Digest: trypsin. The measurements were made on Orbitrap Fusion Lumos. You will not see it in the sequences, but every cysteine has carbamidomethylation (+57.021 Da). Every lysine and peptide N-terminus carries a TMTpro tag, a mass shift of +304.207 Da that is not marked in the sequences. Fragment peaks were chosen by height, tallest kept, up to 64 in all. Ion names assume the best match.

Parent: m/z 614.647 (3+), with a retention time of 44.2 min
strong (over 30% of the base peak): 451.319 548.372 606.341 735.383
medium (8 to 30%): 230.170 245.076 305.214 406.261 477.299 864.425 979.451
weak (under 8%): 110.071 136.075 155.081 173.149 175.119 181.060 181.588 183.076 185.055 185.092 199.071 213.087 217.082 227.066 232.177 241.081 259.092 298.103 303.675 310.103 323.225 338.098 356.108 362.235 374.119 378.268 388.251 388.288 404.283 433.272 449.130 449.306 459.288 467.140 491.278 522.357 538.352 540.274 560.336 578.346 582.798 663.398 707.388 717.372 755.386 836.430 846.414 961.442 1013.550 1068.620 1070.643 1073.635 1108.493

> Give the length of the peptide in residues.
Length: 11 residues.

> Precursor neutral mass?
1840.919 Da, where the mass equals 3 times (m/z − 1.00728).

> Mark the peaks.
451.319 -> y1; 548.372 -> y2; 663.398 -> y3; 406.261 -> b1; 477.299 -> b2; 606.341 -> b3; 735.383 -> b4; 864.425 -> b5; 979.451 -> b6; 1108.493 -> b7; 459.288 -> b2-18; 717.372 -> b4-18; 846.414 -> b5-18; 961.442 -> b6-18; 378.268 -> a1; 449.306 -> a2; 578.346 -> a3; 707.388 -> a4; 836.430 -> a5; 185.092 -> internal DP-28; 213.087 -> internal DP; 217.082 -> internal ED-28; 227.066 -> internal ED-18; 241.081 -> internal EE-18; 245.076 -> internal ED; 259.092 -> internal EE; 356.108 -> internal EED-18; 374.119 -> internal EED; 305.214 -> intact tag

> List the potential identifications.
TAEEEDEADPK (prob. 0.99)

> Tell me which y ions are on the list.
y1, y2 and y3.

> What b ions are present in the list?
b1, b2, b3, b4, b5, b6 and b7.

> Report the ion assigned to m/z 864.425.
mz=864.425; ion=b5; description=the first 5 residues (TAEEE), charge 1+

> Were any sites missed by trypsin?
No site was missed.